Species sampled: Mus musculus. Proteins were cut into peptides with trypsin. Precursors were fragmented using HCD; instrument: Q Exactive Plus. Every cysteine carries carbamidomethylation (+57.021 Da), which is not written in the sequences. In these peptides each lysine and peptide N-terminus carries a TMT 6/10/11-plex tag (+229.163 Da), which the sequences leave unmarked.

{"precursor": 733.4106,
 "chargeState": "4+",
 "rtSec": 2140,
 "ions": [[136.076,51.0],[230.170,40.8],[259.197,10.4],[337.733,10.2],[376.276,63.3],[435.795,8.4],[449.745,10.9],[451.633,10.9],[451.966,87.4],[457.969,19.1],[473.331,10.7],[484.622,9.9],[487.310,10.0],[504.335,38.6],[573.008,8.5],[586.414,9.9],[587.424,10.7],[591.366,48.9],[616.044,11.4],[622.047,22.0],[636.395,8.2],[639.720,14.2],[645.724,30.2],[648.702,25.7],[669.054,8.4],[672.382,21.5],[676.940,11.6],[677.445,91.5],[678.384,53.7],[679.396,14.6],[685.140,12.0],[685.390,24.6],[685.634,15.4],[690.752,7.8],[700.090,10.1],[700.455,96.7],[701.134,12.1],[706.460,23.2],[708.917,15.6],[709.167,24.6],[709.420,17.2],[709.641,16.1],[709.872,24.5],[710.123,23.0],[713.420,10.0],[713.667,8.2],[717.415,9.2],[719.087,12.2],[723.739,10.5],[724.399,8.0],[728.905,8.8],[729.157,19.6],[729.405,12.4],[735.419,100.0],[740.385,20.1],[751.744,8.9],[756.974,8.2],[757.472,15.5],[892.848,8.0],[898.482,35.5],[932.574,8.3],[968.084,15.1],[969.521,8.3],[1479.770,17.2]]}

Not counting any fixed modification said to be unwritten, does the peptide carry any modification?
Yes (phosphorylation on S7).

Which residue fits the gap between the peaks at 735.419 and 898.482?
Between the peaks lies a gap of 163.063, matching tyrosine (Y), for which the residue mass is 163.063.

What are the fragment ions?
y1 +K (376.276) | y2 +Q (504.335) | y3 +S (591.366) | y5 +GS (735.419) | y6 +Y (898.482) | y6^2 (449.745) | y7 +A (969.521) | y13 (1479.770) | y13^2 (740.385) | b1 +K (587.424) | b2^2 +S (337.733) | b4^2 +PV (435.795) | b7^3 +GKS(+79.97) (484.622) | b10^3 +PPA (573.008) | b14^3 (678.384) | b16^3 +YG (751.744) | y2-17 (487.310) | y5-18 (717.415) | b7-98^2 (677.445) | b13-98^2 (932.574) | b14-98^2 (968.084) | parent-98^4 (708.917) | parent-18^4 (728.905) | parent-17^4 (729.157) | imm(Y) (136.076) | whole tag (230.170) | parent-98^4 13C (709.167) | parent-98^4 13C2 (709.420) | parent-17^4 13C (729.405)

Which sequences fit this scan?
KSPVGKS(+79.97)PPATGSAYGSSQK
How sure: 0.98

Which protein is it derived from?
Thyroid hormone receptor-associated protein 3 (Thrap3, Q569Z6), residues 314 to 333.

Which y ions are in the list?
y1, y2, y3, y5, y6, y7 and y13.

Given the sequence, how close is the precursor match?
We calculate m/z 733.4094, so the error is +1.6 ppm.